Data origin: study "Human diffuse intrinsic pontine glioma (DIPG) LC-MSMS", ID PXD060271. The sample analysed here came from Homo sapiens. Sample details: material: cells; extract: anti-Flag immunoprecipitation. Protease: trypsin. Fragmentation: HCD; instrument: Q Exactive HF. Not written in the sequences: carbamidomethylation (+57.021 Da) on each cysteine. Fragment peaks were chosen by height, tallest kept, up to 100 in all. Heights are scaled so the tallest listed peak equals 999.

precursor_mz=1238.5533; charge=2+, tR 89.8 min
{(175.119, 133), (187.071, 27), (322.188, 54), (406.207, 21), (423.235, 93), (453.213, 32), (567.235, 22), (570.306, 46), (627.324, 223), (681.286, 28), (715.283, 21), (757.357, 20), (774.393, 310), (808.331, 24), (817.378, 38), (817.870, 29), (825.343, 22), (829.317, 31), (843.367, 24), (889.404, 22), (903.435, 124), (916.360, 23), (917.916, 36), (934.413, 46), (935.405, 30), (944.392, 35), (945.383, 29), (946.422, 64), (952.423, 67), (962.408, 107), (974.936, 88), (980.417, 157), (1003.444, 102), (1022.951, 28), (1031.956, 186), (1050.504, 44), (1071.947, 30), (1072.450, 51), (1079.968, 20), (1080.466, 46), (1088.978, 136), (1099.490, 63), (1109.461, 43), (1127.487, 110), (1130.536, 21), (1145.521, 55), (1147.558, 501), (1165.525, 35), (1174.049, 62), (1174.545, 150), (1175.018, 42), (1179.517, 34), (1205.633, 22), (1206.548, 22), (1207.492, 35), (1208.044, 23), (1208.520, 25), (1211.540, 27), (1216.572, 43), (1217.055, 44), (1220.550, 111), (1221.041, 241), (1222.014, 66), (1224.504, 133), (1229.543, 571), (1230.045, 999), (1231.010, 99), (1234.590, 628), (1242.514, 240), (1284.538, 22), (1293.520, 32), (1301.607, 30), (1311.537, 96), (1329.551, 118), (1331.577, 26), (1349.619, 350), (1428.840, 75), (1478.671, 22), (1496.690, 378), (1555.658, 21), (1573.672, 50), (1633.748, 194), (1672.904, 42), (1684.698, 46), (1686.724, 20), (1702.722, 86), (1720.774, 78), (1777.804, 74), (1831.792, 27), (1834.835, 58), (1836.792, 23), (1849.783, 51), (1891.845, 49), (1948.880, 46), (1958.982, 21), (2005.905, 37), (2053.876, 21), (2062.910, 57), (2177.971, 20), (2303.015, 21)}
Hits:
#1 EGLNGGGGGGSHFDSPFEFGFTFR, probability 99%
Modifications: none
Formula: C112H150N30O35
Bond coverage: 22 of 23
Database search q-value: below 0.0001
Organism: Homo sapiens
Order taken from the database: E1-G2
Labelled peaks:
* 175.119 = y1 +R
* 322.188 = y2 +F
* 423.235 = y3 +T
* 570.306 = y4 +F
* 627.324 = y5 +G
* 774.393 = y6 +F
* 903.435 = y7 +E
* 1050.504 = y8 +F
* 1147.558 = y9 +P
* 1234.590 = y10 +S
* 1349.619 = y11 +D
* 1496.690 = y12 +F
* 1633.748 = y13 +H
* 817.378 = y13(2+)
* 1720.774 = y14 +S
* 1777.804 = y15 +G
* 889.404 = y15(2+)
* 1834.835 = y16 +G
* 917.916 = y16(2+)
* 1891.845 = y17 +G
* 946.422 = y17(2+)
* 1948.880 = y18 +G
* 974.936 = y18(2+)
* 2005.905 = y19 +G
* 1003.444 = y19(2+)
* 2062.910 = y20 +G
* 1031.956 = y20(2+)
* 1088.978 = y21(2+) +N
* 1145.521 = y22(2+) +L
* 187.071 = b2 +EG
* 843.367 = b11
* 980.417 = b12 +H
* 1127.487 = b13 +F
* 1242.514 = b14 +D
* 1329.551 = b15 +S
* 1573.672 = b17 +PF
* 1702.722 = b18 +E
* 1849.783 = b19 +F
* 2053.876 = b21 +GF
* 406.207 = y3-NH3
* 1130.536 = y9-NH3
* 1216.572 = y10-H2O
* 1478.671 = y12-H2O
* 1022.951 = y20-H2O(2+)
* 1079.968 = y21-H2O(2+)
* 1080.466 = y21-NH3(2+)
* 1165.525 = y23-NH3(2+)
* 453.213 = b5-H2O
* 825.343 = b11-H2O
* 962.408 = b12-H2O
* 1224.504 = b14-H2O
* 1311.537 = b15-H2O
* 1555.658 = b17-H2O
* 1684.698 = b18-H2O
* 1831.792 = b19-H2O
* 945.383 = b20-NH3(2+)
* 952.423 = a12
* 1099.490 = a13
* 1229.543 = precursor-H2O(2+)
* 1230.045 = precursor-NH3(2+)